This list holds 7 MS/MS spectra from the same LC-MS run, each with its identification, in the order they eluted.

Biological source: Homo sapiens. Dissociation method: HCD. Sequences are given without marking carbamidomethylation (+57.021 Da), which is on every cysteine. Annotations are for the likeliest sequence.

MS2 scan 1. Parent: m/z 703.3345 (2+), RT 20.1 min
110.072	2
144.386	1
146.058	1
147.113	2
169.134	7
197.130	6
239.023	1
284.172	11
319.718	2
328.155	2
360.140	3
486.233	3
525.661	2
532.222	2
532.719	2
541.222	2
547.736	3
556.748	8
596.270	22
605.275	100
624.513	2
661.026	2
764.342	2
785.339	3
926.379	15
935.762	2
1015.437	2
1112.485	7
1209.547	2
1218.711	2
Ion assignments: [(147.113, "y1"), (284.172, "y2"), (486.233, "y4"), (785.339, "y7"), (1015.437, "y9"), (1112.485, "y10"), (556.748, "y10++"), (1209.547, "y11"), (605.275, "y11++"), (197.130, "b2"), (547.736, "y10-H2O++"), (596.270, "y11-H2O++"), (169.134, "a2"), (110.072, "imm H")]
Assignment: PVPPETPSDSDHK
Certainty: almost certain, 99%
Other contenders: none found
Molecular formula: C60H92N16O23; Mass error: +1.7 ppm; Share of listed intensity explained: 81%; Taxon: Homo sapiens; Neutral mass: 1404.654 Da; Stretches of unproven order: P1-V2, E5-T6, P7-D9, S10-D11

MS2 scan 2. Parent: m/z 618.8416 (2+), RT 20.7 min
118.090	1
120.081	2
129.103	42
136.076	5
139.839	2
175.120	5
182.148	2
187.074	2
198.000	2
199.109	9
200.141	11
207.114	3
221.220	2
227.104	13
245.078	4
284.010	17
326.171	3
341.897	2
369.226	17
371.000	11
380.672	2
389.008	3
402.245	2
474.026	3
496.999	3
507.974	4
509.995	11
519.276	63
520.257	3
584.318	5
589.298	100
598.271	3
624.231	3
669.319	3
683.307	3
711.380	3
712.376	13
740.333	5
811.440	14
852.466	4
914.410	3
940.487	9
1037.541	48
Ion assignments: [(175.120, "y1"), (369.226, "y3"), (584.318, "y5"), (712.376, "y6"), (811.440, "y7"), (940.487, "y8"), (1037.541, "y9"), (519.276, "y9++"), (200.141, "b2"), (326.171, "int PEV"), (669.319, "int PEVQSQ")]
Assignment: AKPEVQSQPPR
Certainty: almost certain, 99%
Other contenders: none found
Molecular formula: C53H89N17O17; Mass error: +5.2 ppm; Share of listed intensity explained: 41%; Taxon: Homo sapiens; Neutral mass: 1235.669 Da; Stretches of unproven order: A1-K2, S7-Q8

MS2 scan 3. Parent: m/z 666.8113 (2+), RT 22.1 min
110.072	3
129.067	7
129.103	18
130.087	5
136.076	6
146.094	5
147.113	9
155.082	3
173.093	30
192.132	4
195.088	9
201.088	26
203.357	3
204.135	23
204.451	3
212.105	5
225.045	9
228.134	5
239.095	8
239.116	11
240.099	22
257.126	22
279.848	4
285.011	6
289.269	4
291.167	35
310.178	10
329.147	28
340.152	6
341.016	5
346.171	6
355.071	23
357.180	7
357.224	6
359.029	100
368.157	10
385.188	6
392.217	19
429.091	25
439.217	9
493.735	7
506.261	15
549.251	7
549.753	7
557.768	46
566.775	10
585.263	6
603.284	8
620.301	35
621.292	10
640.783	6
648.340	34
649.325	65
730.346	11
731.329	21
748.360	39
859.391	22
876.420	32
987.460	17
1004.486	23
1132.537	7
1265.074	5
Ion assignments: [(147.113, "y1"), (204.135, "y2"), (291.167, "y3"), (392.217, "y4"), (506.261, "y5"), (620.301, "y6"), (748.360, "y7"), (876.420, "y8"), (1004.486, "y9"), (1132.537, "y10"), (566.775, "y10++"), (201.088, "b2"), (329.147, "b3"), (585.263, "b5"), (129.103, "y1-H2O"), (130.087, "y1-NH3"), (730.346, "y7-H2O"), (731.329, "y7-NH3"), (859.391, "y8-NH3"), (987.460, "y9-NH3"), (493.735, "y9-H2O++"), (557.768, "y10-H2O++"), (173.093, "a2"), (257.126, "int QQ"), (385.188, "int QQQ")]
Assignment: AEQQQQNNTSGK
Certainty: almost certain, 99%
Other contenders: none found
Molecular formula: C51H85N19O23; Mass error: +1.1 ppm; Share of listed intensity explained: 52%; Taxon: Homo sapiens; Neutral mass: 1331.608 Da; Stretches of unproven order: A1-E2

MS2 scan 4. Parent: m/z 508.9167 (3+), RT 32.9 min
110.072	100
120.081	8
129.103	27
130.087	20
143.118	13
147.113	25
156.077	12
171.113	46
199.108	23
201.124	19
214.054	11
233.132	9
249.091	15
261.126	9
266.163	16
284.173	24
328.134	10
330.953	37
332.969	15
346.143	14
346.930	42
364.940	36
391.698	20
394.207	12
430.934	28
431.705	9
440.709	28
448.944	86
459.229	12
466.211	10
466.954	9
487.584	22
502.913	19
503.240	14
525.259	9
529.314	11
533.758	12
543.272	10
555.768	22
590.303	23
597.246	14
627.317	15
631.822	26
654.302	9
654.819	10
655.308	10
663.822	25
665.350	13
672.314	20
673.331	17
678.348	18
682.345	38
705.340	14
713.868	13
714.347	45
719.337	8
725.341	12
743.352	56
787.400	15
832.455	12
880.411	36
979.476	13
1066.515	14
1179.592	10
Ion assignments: [(147.113, "y1"), (284.173, "y2"), (543.272, "y4"), (672.314, "y5"), (743.352, "y6"), (880.411, "y7"), (440.709, "y7++"), (979.476, "y8"), (1066.515, "y9"), (533.758, "y9++"), (1179.592, "y10"), (590.303, "y10++"), (663.822, "y11++"), (714.347, "y12++"), (199.108, "b2"), (346.143, "b3"), (459.229, "b4"), (391.698, "b7++"), (555.768, "b10++"), (129.103, "y1-H2O"), (130.087, "y1-NH3"), (266.163, "y2-H2O"), (525.259, "y4-H2O"), (654.302, "y5-H2O"), (725.341, "y6-H2O"), (431.705, "y7-H2O++"), (631.822, "y11-CH4SO++"), (654.819, "y11-H2O++"), (655.308, "y11-NH3++"), (682.345, "y12-CH4SO++"), (705.340, "y12-H2O++"), (328.134, "b3-H2O"), (627.317, "b6-H2O"), (171.113, "a2"), (487.584, "p-CH4SO+++"), (502.913, "p-H2O+++"), (503.240, "p-NH3+++"), (201.124, "int LS"), (233.132, "int M(ox)L-CO"), (249.091, "int TM(ox)"), (261.126, "int M(ox)L"), (110.072, "imm H")]
Assignment: PTM(ox)LSVHAEQMHK
Certainty: almost certain, 99%
Other contenders: none found
Molecular formula: C64H105N19O20S2; Mass error: +3.8 ppm; Share of listed intensity explained: 67%; Taxon: Homo sapiens; Neutral mass: 1523.728 Da; Stretches of unproven order: none

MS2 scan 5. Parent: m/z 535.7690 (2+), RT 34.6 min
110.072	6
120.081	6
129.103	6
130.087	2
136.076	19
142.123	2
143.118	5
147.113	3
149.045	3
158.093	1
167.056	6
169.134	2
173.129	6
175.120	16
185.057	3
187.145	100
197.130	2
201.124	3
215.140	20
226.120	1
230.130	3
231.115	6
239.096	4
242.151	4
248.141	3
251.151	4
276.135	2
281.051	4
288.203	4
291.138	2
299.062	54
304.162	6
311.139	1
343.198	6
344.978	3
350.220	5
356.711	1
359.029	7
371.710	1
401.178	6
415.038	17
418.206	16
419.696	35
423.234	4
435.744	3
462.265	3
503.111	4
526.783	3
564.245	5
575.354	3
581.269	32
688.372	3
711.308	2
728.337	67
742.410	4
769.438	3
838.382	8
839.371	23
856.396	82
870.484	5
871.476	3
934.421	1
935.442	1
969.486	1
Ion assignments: [(175.120, "y1"), (304.162, "y2"), (418.206, "y3"), (581.269, "y4"), (291.138, "y4++"), (728.337, "y5"), (856.396, "y6"), (969.486, "y7"), (215.140, "b2"), (343.198, "b3"), (158.093, "y1-NH3"), (401.178, "y3-NH3"), (564.245, "y4-NH3"), (711.308, "y5-NH3"), (838.382, "y6-H2O"), (839.371, "y6-NH3"), (419.696, "y6-H2O++"), (197.130, "b2-H2O"), (187.145, "a2"), (242.151, "int LQ"), (248.141, "int QF-CO"), (276.135, "int QF"), (311.139, "int FY"), (120.081, "imm F"), (136.076, "imm Y")]
Assignment: TLQFYNER
Certainty: almost certain, 99%
Other contenders: none found
Molecular formula: C48H71N13O15; Mass error: +3.9 ppm; Share of listed intensity explained: 70%; Taxon: Homo sapiens; Neutral mass: 1069.523 Da; Stretches of unproven order: none

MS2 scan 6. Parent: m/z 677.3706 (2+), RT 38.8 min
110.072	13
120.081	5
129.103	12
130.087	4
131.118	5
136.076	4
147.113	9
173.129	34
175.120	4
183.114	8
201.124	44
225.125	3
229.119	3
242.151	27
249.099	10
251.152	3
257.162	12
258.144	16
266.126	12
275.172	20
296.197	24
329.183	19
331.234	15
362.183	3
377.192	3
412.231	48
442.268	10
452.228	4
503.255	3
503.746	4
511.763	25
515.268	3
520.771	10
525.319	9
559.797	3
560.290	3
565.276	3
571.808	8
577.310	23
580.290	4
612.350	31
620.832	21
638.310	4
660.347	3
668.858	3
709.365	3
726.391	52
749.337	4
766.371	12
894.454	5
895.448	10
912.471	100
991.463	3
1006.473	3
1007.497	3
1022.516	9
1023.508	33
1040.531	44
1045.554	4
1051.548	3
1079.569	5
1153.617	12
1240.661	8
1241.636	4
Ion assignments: [(147.113, "y1"), (275.172, "y2"), (412.231, "y3"), (525.319, "y4"), (612.350, "y5"), (726.391, "y6"), (912.471, "y7"), (1040.531, "y8"), (520.771, "y8++"), (1153.617, "y9"), (577.310, "y9++"), (1240.661, "y10"), (620.832, "y10++"), (201.124, "b2"), (442.268, "b4"), (1079.569, "b9"), (129.103, "y1-H2O"), (130.087, "y1-NH3"), (257.162, "y2-H2O"), (258.144, "y2-NH3"), (709.365, "y6-NH3"), (894.454, "y7-H2O"), (895.448, "y7-NH3"), (1022.516, "y8-H2O"), (1023.508, "y8-NH3"), (511.763, "y8-H2O++"), (183.114, "b2-H2O"), (296.197, "b3-H2O"), (173.129, "a2"), (668.858, "p-NH3++"), (242.151, "int IQ"), (251.152, "int IH"), (266.126, "int HQ"), (329.183, "int SIQ"), (452.228, "int NSIH"), (110.072, "imm H")]
Assignment: ISIQWNSIHQK
Certainty: almost certain, 99%
Other contenders: none found
Molecular formula: C61H96N18O17; Mass error: +4.8 ppm; Share of listed intensity explained: 85%; Taxon: Homo sapiens; Neutral mass: 1352.727 Da; Stretches of unproven order: none

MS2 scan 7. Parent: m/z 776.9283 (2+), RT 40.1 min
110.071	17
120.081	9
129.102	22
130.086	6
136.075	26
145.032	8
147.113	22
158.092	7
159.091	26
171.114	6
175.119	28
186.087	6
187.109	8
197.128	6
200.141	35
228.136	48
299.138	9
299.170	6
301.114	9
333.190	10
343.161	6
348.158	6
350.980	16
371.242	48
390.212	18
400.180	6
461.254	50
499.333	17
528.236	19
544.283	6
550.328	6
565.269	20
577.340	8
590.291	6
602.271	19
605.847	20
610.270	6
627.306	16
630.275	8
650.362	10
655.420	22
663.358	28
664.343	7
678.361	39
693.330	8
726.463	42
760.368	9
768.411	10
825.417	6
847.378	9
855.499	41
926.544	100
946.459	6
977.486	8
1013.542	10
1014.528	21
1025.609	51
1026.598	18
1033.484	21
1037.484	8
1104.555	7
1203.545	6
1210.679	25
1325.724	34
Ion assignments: [(175.119, "y1"), (371.242, "y3"), (499.333, "y4"), (655.420, "y6"), (726.463, "y7"), (855.499, "y8"), (926.544, "y9"), (1025.609, "y10"), (577.340, "y11++"), (1210.679, "y12"), (605.847, "y12++"), (1325.724, "y13"), (663.358, "y13++"), (228.136, "b2"), (343.161, "b3"), (400.180, "b4"), (528.236, "b5"), (627.306, "b6"), (158.092, "y1-NH3"), (1037.484, "b11-NH3"), (200.141, "a2"), (768.411, "p-NH3++"), (171.114, "int VA"), (186.087, "int GQ"), (197.128, "int PV"), (299.170, "int QVA"), (301.114, "int DGQ")]
Assignment: NLDGQVAEAGVKPVR
Certainty: almost certain, 99%
Other contenders: none found
Molecular formula: C66H113N21O22; Mass error: +3.3 ppm; Share of listed intensity explained: 56%; Taxon: Homo sapiens; Neutral mass: 1551.842 Da; Stretches of unproven order: N1-L2, G10-V11, P13-V14